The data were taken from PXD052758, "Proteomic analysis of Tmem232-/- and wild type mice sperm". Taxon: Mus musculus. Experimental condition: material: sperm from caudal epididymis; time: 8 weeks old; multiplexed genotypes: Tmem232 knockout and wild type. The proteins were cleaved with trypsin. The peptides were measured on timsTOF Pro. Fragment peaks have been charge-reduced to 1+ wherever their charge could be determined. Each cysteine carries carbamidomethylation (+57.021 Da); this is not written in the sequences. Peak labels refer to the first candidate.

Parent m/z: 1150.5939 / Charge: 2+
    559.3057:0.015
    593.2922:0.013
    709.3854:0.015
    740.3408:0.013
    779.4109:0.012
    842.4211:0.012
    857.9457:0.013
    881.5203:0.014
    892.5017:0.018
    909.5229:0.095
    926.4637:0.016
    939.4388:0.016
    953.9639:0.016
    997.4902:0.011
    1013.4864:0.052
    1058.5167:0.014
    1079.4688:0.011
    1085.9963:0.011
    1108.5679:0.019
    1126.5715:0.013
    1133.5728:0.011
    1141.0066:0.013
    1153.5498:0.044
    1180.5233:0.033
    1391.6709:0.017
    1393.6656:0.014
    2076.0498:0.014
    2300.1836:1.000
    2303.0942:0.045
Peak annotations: y11 at 1391.6709, y14^2 at 857.9457, b9 at 909.5229, b8-NH3 at 779.4109, b9-NH3 at 892.5017, a9 at 881.5203, precursor at 2300.1836
Peptide: GPAFVNPLIPENKEEEELFK (prob. 0.60) / other (prob. 0.40)
Observed mass: 2299.173 Da